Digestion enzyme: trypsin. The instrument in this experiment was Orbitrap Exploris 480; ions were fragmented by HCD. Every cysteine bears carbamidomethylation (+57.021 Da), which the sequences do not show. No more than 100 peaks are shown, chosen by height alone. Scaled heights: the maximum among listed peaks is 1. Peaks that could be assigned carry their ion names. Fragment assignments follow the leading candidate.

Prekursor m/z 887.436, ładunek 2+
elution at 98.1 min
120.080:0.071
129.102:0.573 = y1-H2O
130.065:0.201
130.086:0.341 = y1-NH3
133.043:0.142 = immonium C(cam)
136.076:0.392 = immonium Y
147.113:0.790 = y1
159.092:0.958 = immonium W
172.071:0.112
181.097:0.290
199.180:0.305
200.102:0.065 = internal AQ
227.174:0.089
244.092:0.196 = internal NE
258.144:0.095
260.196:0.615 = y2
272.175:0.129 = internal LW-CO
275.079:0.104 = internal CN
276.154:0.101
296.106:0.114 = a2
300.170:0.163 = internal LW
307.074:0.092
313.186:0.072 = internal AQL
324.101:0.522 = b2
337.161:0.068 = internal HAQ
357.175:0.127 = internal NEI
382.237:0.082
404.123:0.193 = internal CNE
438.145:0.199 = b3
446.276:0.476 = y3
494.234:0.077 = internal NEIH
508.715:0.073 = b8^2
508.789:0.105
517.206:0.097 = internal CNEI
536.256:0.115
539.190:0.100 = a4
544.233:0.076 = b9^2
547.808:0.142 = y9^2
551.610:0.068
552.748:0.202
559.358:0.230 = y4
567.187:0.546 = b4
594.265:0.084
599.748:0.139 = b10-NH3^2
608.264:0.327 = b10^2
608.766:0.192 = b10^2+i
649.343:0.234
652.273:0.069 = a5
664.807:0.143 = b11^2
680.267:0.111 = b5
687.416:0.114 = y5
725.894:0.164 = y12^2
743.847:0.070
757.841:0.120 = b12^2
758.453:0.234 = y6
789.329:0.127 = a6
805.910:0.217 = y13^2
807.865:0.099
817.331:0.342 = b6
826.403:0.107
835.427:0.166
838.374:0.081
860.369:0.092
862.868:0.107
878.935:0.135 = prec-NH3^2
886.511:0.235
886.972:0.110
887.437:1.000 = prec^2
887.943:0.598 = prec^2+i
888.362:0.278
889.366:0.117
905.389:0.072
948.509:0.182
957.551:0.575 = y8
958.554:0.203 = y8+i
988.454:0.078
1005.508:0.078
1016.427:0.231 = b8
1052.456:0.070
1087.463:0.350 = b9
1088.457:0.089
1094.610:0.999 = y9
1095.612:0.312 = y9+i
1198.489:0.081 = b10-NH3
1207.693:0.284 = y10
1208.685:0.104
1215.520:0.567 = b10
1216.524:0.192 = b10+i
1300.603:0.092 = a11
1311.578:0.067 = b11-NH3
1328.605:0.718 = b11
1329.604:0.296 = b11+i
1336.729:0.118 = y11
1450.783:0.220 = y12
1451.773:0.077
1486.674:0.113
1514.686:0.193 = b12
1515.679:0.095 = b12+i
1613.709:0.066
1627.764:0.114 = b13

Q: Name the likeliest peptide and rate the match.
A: YCNEIHAQAQLWLK
Chance of being right: 90%
Next best: none

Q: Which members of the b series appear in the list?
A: b2, b3, b4, b5, b6, b8, b9, b10, b11, b12 and b13.

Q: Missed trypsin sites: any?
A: Missed cleavages: none.